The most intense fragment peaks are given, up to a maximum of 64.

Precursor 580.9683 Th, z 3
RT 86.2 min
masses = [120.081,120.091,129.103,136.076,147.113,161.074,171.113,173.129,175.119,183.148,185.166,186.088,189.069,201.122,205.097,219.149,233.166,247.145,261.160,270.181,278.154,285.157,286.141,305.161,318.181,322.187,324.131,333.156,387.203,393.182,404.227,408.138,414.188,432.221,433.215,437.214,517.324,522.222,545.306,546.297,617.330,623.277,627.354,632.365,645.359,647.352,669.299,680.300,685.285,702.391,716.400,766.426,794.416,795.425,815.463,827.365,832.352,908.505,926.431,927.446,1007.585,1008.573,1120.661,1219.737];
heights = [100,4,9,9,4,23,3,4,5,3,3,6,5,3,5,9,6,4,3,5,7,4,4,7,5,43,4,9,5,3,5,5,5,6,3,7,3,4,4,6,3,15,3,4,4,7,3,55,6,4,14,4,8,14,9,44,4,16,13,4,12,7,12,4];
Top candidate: VGLFLDAVVFGGEDFR, probability 99%
Formula: C82H121N19O23
Theoretical neutral mass: 1739.8883 Da
Error: -3.0 ppm
Matched intensity: 61%
Backbone bonds with an ion: 10 of 15
Precursor neutral mass: 1739.883 Da
Residues the ladder does not order: V1-L3, F4-D6, G12-E13
Fragment ions:
m/z 120.081: Imm-F
m/z 129.103: a2
m/z 171.113: int GL
m/z 175.119: y1
m/z 205.097: int FG
m/z 219.149: int VF-CO
m/z 233.166: int LF-CO
m/z 247.145: int VF
m/z 261.160: int LF
m/z 270.181: b3
m/z 286.141: int DAV
m/z 305.161: y2-NH3
m/z 318.181: int GLF
m/z 322.187: y2
m/z 414.188: y7++
m/z 437.214: y3
m/z 623.277: y5
m/z 627.354: b6-H2O
m/z 645.359: b6
m/z 680.300: y6
m/z 716.400: b7
m/z 815.463: b8
m/z 827.365: y7
m/z 926.431: y8
Likely interfering peptide: GMGGAFVLVLYDEIKK [z=3] - y1 147.113, b2 189.069, y5 632.365, y6 795.425, y7 908.505, y9 1120.661

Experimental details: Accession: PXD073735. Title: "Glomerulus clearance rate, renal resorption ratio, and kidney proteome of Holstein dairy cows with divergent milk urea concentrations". The material is from Bos taurus. The sample: strain: German Holstein; material: kidney cortex and medulla; medium: total mixed ration, 15% crude protein. The proteins were cleaved with trypsin. Measurements were performed with Q Exactive HF as the instrument.